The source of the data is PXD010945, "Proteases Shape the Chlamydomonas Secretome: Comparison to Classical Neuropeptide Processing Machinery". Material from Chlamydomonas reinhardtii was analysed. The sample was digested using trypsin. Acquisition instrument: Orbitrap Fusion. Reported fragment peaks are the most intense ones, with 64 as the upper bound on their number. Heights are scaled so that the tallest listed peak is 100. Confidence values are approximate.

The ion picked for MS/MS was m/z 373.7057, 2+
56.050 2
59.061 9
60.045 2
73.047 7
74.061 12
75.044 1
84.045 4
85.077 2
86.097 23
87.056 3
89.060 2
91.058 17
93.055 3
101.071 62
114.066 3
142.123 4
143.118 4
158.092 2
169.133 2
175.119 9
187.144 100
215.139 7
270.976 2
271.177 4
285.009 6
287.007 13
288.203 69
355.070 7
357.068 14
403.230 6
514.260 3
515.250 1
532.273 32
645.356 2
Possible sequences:
1) TLANAEK 0.80
Neutral mass: 745.397 Da
Fragment ions:
187.14	a2
532.27	y5
86.10	immonium L/I
74.06	a1
215.14	b2
84.05	immonium E-H2O
514.26	y5-H2O
87.06	immonium N
645.36	y6
515.25	y5-NH3